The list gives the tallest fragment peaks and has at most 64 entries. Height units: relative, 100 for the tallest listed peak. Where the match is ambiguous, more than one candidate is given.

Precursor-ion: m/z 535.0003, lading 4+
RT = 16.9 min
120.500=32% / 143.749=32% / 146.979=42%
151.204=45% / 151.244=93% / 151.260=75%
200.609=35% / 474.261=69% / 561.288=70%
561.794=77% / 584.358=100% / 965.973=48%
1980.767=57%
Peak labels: 584.36 -> y5+, 474.26 -> y8++ +PEH, 561.29 -> y10++ +SS, 561.79 -> y10++ 13C
Hits:
- GPSPEGSSSTESSPEHPPKSR - 60%

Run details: Organism of origin: Homo sapiens. Conditions of this sample: strain: HAP1; material: cells; genotype: ADO knockout, transfected with JUNB-FLAG plasmid; health: chronic myelogenous leukemia derived cell line; treatment: non-targeting control siRNA; dose: 25 nM siRNA; medium: IMDM; extract: JUNB-FLAG immunoprecipitation (Flag-Trap), Arg-C digest. Acquisition details: instrument Orbitrap Eclipse, fragmentation HCD.